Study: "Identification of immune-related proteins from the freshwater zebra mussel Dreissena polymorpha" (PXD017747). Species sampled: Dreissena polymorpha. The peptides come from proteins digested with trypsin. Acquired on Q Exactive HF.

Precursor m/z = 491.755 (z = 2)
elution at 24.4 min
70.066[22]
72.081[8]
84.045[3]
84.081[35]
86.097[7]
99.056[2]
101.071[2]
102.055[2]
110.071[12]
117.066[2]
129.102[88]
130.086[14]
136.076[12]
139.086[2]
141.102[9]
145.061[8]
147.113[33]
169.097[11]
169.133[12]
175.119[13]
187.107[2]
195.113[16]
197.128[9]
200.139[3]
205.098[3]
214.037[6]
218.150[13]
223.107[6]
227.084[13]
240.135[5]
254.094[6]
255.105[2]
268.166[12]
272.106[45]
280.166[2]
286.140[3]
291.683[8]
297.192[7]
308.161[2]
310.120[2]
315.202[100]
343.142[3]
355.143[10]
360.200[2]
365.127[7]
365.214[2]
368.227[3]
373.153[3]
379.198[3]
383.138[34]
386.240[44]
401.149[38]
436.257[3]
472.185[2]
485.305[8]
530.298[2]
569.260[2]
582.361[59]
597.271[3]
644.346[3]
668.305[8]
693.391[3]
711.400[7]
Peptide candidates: {"C[Pyro-carbamidomethyl]KEPVAPAK": 0.75}
Assigned peaks:
70.066[22] [immonium P]
72.081[8] [immonium V]
84.045[3] [immonium E-H2O]
84.081[35] [immonium K-NH3]
86.097[7] [unknown]
99.056[2] [unknown]
101.071[2] [unknown]
102.055[2] [immonium E]
110.071[12] [unknown]
117.066[2] [unknown]
129.102[88] [y(1)-H2O]
130.086[14] [y(1)-NH3]
136.076[12] [unknown]
139.086[2] [unknown]
141.102[9] [int(AP-CO)]
145.061[8] [unknown]
147.113[33] [y(1)]
169.097[11] [int(AP)]
169.133[12] [int(PV-CO)]
175.119[13] [unknown]
187.107[2] [unknown]
195.113[16] [unknown]
197.128[9] [int(PV)]
200.139[3] [y(2)-H2O]
205.098[3] [unknown]
214.037[6] [unknown]
218.150[13] [y(2)]
223.107[6] [unknown]
227.084[13] [unknown]
240.135[5] [int(APA)]
254.094[6] [b(2)-H2O]
255.105[2] [unknown]
268.166[12] [int(PVA)]
272.106[45] [b(2)]
280.166[2] [unknown]
286.140[3] [unknown]
291.683[8] [y(6)++]
297.192[7] [y(3)-H2O]
308.161[2] [unknown]
310.120[2] [unknown]
315.202[100] [y(3)]
343.142[3] [unknown]
355.143[10] [unknown]
360.200[2] [unknown]
365.127[7] [unknown]
365.214[2] [unknown]
368.227[3] [y(4)-H2O]
373.153[3] [a(3)]
379.198[3] [unknown]
383.138[34] [b(3)-H2O]
386.240[44] [y(4)]
401.149[38] [b(3)]
436.257[3] [int(PVAPA)]
472.185[2] [unknown]
485.305[8] [y(5)]
530.298[2] [unknown]
569.260[2] [unknown]
582.361[59] [y(6)]
597.271[3] [b(5)]
644.346[3] [unknown]
668.305[8] [b(6)]
693.391[3] [y(7)-H2O]
711.400[7] [y(7)]